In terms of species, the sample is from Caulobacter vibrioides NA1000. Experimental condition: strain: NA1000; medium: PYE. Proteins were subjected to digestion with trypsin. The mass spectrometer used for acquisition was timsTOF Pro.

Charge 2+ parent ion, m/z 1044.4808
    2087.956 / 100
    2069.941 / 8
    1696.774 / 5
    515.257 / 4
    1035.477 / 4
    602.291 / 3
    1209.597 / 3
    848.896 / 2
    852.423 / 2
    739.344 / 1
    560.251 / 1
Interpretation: EYVWWDGAQTLHSPADGR (very likely, 90%)
Modifications: none; Molecular formula: C94H130N26O29; Calculated monoisotopic mass: 2086.9497 Da; Organism: Caulobacter vibrioides; Observed mass: 2086.947 Da
Assignments: {"515.257": "y5", "602.291": "y6", "739.344": "y7", "852.423": "y8", "1209.597": "y12", "1696.774": "y15", "848.896": "y15 2+", "560.251": "b4-H2O", "1035.477": "precursor-H2O 2+", "2087.956": "precursor"}